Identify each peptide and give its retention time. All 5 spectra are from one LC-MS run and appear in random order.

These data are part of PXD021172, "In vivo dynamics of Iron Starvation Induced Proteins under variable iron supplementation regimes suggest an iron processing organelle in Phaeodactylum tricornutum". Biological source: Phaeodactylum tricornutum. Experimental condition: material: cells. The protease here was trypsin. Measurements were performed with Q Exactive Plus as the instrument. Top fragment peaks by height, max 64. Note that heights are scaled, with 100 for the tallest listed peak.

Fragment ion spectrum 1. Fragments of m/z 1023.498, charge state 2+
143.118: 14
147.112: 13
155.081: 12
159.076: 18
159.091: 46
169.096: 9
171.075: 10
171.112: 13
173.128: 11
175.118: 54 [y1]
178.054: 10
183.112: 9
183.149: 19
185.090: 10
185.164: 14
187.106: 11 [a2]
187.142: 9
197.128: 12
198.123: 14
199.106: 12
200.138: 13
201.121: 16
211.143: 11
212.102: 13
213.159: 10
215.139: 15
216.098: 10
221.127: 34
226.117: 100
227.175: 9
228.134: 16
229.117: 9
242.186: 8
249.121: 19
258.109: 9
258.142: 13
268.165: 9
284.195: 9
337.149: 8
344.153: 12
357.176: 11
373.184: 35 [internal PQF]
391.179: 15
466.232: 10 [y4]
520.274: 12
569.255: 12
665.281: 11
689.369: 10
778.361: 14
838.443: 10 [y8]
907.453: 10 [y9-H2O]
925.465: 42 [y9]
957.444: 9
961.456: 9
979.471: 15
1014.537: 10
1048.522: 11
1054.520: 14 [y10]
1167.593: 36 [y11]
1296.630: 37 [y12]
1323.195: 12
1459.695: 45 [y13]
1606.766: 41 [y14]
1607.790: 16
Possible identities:
1. DVPQFYELESSLATGAYR (confidence 99%)
tR = 75.9 min

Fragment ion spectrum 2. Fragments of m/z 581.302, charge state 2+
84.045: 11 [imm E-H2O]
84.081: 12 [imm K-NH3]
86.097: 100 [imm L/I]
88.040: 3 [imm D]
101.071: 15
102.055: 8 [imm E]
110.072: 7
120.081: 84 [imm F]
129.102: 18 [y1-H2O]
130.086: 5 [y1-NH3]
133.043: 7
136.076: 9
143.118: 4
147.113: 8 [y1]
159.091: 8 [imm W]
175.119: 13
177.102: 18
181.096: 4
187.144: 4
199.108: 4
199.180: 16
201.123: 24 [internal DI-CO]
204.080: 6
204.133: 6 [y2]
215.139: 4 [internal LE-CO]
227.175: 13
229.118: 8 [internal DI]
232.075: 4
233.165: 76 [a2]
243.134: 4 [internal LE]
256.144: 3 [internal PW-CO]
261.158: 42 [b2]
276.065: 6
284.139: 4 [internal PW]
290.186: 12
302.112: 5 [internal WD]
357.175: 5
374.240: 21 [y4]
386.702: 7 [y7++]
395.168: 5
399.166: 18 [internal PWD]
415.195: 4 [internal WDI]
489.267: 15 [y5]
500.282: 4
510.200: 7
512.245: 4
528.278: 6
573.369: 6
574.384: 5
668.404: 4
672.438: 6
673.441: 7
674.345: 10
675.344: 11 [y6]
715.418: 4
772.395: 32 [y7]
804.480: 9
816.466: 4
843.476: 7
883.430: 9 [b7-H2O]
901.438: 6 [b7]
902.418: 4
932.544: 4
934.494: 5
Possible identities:
1. FLEPWDIGGK (confidence 99%)
tR = 60.4 min

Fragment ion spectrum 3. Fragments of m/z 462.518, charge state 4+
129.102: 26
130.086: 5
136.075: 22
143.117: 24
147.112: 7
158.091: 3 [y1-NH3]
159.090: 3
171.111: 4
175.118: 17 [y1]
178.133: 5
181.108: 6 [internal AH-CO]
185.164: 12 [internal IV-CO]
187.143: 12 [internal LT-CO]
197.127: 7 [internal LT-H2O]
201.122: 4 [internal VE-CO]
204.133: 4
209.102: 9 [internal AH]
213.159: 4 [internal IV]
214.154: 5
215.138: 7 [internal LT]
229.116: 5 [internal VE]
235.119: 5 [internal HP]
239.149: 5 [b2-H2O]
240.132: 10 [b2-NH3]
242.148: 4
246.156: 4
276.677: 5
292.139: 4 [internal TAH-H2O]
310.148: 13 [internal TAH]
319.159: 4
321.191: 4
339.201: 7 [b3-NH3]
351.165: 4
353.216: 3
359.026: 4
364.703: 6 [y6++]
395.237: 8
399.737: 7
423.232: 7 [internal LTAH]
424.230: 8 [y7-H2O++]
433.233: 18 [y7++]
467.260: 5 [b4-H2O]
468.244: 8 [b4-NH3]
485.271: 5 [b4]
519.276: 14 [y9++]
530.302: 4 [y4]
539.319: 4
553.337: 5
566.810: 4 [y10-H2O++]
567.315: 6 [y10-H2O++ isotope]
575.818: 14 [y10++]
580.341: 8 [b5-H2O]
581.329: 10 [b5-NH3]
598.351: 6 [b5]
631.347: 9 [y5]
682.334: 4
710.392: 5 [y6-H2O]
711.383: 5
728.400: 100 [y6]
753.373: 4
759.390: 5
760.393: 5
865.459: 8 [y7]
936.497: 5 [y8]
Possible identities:
1. QKVEIVLTAHPTQVQR (confidence 99%)
tR = 26.8 min

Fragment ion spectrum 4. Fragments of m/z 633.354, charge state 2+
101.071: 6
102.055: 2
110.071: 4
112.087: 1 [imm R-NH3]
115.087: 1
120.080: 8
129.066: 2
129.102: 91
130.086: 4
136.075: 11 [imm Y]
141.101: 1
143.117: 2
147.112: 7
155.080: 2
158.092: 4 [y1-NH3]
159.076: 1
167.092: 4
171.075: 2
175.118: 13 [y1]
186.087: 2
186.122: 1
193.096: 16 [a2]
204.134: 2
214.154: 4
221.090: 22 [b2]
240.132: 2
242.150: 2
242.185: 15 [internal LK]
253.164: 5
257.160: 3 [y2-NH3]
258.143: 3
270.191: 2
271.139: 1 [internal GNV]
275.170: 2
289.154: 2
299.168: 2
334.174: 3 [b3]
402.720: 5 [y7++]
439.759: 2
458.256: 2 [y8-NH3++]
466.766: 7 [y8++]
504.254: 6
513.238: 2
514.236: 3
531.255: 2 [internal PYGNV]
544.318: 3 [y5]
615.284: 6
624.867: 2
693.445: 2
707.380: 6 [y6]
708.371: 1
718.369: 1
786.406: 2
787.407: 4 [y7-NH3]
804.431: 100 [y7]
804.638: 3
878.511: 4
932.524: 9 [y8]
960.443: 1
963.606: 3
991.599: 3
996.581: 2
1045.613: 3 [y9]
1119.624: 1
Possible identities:
1. GYLKPYGNVVR (confidence 99%)
tR = 26.9 min

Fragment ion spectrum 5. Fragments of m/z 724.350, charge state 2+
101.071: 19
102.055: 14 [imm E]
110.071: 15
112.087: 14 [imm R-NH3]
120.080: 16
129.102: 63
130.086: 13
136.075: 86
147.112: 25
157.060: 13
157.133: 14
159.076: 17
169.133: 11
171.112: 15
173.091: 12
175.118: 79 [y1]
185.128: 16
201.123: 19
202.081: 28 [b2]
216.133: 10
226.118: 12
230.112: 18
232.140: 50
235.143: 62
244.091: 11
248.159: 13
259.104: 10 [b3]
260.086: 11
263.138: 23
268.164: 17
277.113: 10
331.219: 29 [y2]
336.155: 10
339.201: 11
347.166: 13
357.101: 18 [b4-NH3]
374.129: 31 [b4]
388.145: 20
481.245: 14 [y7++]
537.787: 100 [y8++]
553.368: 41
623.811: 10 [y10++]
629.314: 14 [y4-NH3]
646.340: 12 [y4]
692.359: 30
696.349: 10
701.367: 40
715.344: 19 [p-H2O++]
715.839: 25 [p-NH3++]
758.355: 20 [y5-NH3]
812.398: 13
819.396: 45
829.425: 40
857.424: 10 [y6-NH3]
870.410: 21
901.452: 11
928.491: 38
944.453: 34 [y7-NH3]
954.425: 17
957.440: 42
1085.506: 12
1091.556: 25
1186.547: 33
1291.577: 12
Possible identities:
1. SNGDISVEWERR (confidence 99%)
tR = 30.4 min